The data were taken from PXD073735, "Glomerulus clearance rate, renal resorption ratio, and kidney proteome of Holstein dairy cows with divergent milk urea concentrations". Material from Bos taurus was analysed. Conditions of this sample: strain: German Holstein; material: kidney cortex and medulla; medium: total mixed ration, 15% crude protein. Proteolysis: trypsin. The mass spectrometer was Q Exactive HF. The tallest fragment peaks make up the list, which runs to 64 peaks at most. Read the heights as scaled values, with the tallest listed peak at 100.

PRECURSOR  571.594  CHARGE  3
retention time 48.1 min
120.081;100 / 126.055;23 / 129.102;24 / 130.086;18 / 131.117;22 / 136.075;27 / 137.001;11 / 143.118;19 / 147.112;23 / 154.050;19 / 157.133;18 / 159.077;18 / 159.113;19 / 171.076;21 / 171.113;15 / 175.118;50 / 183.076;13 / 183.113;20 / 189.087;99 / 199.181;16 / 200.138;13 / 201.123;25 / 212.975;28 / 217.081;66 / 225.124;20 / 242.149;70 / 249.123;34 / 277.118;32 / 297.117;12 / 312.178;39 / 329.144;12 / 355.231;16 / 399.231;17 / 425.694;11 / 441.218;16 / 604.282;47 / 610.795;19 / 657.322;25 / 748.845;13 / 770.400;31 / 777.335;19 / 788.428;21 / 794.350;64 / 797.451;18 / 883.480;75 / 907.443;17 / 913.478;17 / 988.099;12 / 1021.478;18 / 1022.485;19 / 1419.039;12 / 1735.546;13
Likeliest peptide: SEFEAQNIW(kyn)YEHR
Probability correct: 90%
Mods: oxidation to kynurenine on W9 | Formula: C76H105N21O25 | Theoretical neutral mass: 1711.7590 Da | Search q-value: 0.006 | Source protein: Isocitrate dehydrogenase [NADP] cytoplasmic (IDH1, Q9XSG3) | Organism: Bos taurus | Order taken from the database: S1-E2, F3-E4, A5-Q6
Ion assignments:
120.081 → imm F
136.075 → imm Y
175.118 → y(1)+
189.087 → a(2)+
217.081 → b(2)+
249.123 → internal EF-CO
277.118 → internal EF
312.178 → y(2)+
329.144 → internal EAQ
441.218 → y(3)+
604.282 → y(4)+
610.795 → y(9)++
748.845 → y(11)++
777.335 → y(5)-NH3+
794.350 → y(5)+
907.443 → y(6)+
1021.478 → y(7)+
1022.485 → y(7)+ M+1